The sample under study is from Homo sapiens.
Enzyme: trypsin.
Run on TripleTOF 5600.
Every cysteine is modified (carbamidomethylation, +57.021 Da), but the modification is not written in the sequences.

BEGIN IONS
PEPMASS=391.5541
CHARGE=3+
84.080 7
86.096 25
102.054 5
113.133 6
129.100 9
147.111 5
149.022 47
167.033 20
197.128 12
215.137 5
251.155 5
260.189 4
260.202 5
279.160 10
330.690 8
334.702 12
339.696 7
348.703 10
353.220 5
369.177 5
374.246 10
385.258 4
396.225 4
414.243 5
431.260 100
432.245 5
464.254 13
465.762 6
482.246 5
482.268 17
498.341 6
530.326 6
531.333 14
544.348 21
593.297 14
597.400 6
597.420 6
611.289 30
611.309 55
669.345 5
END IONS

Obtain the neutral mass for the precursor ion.
Taking the proton mass 1.00728 off the m/z and then multiplying by 3 gives 1171.640 Da.

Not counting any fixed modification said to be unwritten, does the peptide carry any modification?
None to report.

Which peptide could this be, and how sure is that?
EIKEEIGNLK - 99%

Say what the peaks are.
84.080 [immonium K-NH3]; 86.096 [immonium L/I]; 102.054 [a1]; 147.111 [y1]; 215.137 [a2]; 260.202 [y2]; 353.220 [b3-H2O]; 374.246 [y3]; 431.260 [y4]; 465.762 [y8^2]; 482.268 [b4-H2O]; 544.348 [y5]; 611.309 [b5-H2O]

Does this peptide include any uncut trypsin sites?
The count is 1, after K3.